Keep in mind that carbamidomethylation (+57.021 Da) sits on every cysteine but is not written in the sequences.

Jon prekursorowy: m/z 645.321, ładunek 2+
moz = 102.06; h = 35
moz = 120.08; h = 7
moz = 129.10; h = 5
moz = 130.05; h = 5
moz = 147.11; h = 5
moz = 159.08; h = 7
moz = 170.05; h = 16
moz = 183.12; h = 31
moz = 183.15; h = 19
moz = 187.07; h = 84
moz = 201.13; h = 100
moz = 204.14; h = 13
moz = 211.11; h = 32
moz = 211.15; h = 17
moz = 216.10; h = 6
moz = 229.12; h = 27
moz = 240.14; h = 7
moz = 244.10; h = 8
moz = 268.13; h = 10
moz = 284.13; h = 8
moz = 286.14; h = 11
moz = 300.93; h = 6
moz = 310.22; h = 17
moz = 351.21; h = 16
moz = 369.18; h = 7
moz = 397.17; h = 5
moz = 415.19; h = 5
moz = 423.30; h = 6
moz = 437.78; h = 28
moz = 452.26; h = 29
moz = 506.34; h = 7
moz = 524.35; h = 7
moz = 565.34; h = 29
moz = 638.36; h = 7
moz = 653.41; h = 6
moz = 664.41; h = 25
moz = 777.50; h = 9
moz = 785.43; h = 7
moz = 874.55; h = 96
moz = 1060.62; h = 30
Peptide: NENFFGSFISK (confidence 90%)
Mods: none | Formula: C60H84N14O18 | Calculated monoisotopic mass: 1288.6088 Da | Matched intensity: 5% | Bond coverage: 4 of 10 | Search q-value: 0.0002 | Protein's organism: Carnobacterium maltaromaticum
Ion assignments: immonium F (120.08); y1+ (147.11); a2+ (216.10); b2+ (244.10); y6+ (638.36); y7+ (785.43)

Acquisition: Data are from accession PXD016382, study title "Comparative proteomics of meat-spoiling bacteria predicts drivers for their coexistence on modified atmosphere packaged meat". Recorded for this sample: material: bacterial cells; medium: meat simulation medium; time: exponential growth phase. Peptides were generated by digestion with trypsin. MS2 spectra: HCD, acquired on Q Exactive HF-X.